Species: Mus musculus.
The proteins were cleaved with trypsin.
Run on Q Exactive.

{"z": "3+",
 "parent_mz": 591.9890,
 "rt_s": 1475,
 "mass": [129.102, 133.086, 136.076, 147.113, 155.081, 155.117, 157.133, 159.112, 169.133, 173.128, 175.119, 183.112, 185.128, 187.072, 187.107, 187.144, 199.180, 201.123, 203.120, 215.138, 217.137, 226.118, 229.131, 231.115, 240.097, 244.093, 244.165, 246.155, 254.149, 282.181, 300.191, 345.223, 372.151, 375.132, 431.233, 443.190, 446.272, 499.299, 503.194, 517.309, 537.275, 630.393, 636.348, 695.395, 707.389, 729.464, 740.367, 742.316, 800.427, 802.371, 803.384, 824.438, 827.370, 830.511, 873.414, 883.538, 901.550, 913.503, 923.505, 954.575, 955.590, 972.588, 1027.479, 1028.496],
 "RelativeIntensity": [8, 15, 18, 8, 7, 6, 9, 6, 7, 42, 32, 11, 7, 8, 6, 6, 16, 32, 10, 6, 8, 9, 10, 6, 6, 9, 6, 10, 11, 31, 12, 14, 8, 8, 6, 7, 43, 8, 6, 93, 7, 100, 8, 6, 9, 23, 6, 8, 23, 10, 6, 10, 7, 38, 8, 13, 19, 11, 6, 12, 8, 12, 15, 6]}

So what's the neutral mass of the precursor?
Neutral mass: 1772.945 Da; formula: (m/z − 1.00728) × 3.

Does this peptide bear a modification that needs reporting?
No reportable modification.

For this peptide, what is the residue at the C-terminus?
Arginine, written R.

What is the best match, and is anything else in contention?
ISVMGGEQAATVLATVAR (near certain)

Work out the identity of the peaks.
{"175.12": "y1", "246.16": "y2", "345.22": "y3", "446.27": "y4", "517.31": "y5", "630.39": "y6", "729.46": "y7", "830.51": "y8", "901.55": "y9", "972.59": "y10", "201.12": "b2", "300.19": "b3", "431.23": "b4", "802.37": "b8", "873.41": "b9", "229.13": "y2-NH3", "499.30": "y5-H2O", "883.54": "y9-H2O", "954.58": "y10-H2O", "183.11": "b2-H2O", "282.18": "b3-H2O", "1027.48": "b11-H2O", "173.13": "a2", "157.13": "LA-CO internal", "159.11": "SV-CO internal", "185.13": "LA internal", "187.07": "GE internal", "187.11": "SV internal", "203.12": "VM-CO internal", "231.12": "VM internal", "244.09": "GGE internal", "372.15": "GGEQ internal", "375.13": "MGGE internal"}